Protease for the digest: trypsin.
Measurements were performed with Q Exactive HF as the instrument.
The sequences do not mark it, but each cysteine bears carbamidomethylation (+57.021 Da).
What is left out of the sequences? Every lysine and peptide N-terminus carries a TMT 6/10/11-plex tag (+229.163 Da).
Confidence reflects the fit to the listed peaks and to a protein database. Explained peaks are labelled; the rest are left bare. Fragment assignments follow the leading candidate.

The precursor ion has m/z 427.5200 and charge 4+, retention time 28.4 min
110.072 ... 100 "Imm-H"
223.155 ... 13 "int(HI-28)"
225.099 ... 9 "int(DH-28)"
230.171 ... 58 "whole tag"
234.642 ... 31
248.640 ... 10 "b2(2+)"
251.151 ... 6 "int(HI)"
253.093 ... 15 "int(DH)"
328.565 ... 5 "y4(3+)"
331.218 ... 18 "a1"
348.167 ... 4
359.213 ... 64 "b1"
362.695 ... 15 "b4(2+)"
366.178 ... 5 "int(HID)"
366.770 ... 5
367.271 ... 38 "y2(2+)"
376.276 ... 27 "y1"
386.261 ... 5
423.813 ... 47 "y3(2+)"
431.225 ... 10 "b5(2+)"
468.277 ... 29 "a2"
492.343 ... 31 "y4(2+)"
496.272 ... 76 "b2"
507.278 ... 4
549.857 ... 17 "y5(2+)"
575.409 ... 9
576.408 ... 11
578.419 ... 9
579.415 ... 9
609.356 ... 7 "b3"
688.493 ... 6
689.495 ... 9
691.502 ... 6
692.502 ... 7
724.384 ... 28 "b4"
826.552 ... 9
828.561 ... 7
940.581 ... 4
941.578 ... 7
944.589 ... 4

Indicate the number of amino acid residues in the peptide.
8 residues long.

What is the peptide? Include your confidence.
1) EHIDHIKK, 99%